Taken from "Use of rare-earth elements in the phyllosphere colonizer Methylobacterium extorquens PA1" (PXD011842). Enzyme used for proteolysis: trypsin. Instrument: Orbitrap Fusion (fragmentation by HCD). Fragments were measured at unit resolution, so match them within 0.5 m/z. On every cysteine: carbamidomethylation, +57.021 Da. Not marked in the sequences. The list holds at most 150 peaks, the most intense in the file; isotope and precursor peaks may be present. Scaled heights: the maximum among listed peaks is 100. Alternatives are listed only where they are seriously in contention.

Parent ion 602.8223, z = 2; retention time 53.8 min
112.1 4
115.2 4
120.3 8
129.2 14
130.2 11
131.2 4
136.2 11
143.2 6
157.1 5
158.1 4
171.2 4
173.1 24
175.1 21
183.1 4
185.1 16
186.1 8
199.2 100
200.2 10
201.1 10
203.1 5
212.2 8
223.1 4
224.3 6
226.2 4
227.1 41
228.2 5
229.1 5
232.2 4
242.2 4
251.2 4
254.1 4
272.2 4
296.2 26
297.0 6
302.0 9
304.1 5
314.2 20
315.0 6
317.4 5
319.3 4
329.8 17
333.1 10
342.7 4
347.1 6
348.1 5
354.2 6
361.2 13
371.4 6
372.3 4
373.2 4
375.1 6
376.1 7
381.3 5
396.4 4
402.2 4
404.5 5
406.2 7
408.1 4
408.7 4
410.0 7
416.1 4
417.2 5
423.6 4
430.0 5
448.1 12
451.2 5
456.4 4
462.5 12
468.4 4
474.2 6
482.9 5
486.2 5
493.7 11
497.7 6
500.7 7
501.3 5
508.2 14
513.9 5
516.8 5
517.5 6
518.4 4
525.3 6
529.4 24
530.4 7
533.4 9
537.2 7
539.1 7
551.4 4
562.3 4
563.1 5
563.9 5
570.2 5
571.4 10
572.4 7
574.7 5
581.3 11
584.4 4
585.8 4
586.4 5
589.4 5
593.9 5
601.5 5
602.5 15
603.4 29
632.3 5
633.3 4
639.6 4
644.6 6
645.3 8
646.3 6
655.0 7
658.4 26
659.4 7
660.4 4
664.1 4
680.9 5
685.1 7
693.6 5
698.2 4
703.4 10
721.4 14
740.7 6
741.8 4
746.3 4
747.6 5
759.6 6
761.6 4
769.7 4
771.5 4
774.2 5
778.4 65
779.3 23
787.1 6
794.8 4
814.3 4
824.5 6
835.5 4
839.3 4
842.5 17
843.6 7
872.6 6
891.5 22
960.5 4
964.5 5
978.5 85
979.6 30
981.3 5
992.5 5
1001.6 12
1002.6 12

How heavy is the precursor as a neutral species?
The expression (m/z − 1.00728) × 2 evaluates to 1203.630 Da.

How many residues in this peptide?
Peptide length = 11 residues.

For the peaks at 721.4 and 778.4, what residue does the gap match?
Difference 57.0, in line with glycine (G) (residue mass 57.0).

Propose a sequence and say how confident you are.
IISIGSCLGER
Assignment confidence: near certain

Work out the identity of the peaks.
- y1-H2O, 157.1
- y1, 175.1
- a2, 199.2
- b2, 227.1
- b3-H2O, 296.2
- b3, 314.2
- y3, 361.2
- y4, 474.2
- b6, 571.4
- a7 or y6-H2O, 703.4
- y6, 721.4
- y7, 778.4
- y7 isotope, 779.3
- y8, 891.5
- y9-H2O, 960.5
- y9, 978.5
- y9 isotope, 979.6

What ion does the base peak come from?
The peak at m/z 199.2 comes from a2, that is, the first 2 residues (II), charge 1+, minus CO.

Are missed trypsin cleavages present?
The peptide contains none.